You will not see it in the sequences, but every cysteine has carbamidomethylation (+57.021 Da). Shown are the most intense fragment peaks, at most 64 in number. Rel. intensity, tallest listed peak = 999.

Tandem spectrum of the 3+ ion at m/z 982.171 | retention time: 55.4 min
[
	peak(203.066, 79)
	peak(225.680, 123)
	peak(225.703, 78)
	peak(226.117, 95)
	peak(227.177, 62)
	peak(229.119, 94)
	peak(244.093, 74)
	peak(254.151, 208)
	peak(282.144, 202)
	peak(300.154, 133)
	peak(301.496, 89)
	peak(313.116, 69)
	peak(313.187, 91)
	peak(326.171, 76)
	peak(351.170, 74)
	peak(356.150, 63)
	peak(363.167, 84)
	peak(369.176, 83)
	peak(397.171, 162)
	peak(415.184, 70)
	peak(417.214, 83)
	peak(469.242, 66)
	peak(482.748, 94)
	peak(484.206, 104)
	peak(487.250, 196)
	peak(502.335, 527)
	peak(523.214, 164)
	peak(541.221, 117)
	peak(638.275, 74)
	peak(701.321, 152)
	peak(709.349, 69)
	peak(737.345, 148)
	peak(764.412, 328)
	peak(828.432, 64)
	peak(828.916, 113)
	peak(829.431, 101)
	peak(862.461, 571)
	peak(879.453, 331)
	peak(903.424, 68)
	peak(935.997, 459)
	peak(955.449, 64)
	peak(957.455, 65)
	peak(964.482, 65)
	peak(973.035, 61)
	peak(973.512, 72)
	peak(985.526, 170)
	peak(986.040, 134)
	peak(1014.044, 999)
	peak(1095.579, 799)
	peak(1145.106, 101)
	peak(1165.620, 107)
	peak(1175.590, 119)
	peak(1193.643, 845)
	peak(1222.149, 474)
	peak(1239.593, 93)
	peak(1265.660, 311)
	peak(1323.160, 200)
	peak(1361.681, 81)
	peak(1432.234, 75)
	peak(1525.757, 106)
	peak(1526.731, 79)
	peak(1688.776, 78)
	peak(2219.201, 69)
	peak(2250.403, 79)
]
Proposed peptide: EGLDSGPVYGVITEPVRPTDTSGDLLTR
ID confidence: 99%
Runners-up: none in contention
PTMs: none; Elemental formula: C127H206N34O46; Calculated mass: 2943.4825 Da; Explained intensity: 72%; Cleavage: one end was not made by the enzyme
Peak labels: {"int. DS": 203.07, "int. LL": 227.18, "int. LD": 229.12, "int. GPV": 254.15, "b(3)-H2O": 282.14, "b(3)": 300.15, "int. EPV": 326.17, "b(4)-H2O": 397.17, "b(4)": 415.18, "int. GPVY": 417.21, "b(5)-H2O": 484.21, "y(4)": 502.34, "b(6)-H2O": 541.22, "b(7)-H2O": 638.28, "b(8)-H2O": 737.35, "y(14)++": 764.41, "y(15)++": 828.92, "y(8)": 862.46, "y(16)++": 879.45, "y(17)++": 936.00, "y(18)++": 985.53, "y(19)++": 1014.04, "y(20)++": 1095.58, "y(21)++": 1145.11, "y(11)": 1175.59, "y(22)++": 1193.64, "y(23)++": 1222.15, "y(24)++": 1265.66, "y(25)++": 1323.16}

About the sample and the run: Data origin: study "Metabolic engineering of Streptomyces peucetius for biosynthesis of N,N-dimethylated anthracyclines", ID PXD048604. The sample is from Streptomyces peucetius subsp. caesius. The industrial Streptomyces peucetius strain G001 was engineered with aclarubicin and rhodomycin pathway genes and a dnrS deletion to produce N,N-dimethylated anthracyclines. Label-free quantitative proteomics of the engineered strain MAG304, grown in E1 medium and harvested after 2, 3 or 4 days, was used to check whether the P450 DoxA is abundant enough. Proteins were digested with trypsin. Which instrument and fragmentation? Q Exactive HF and HCD.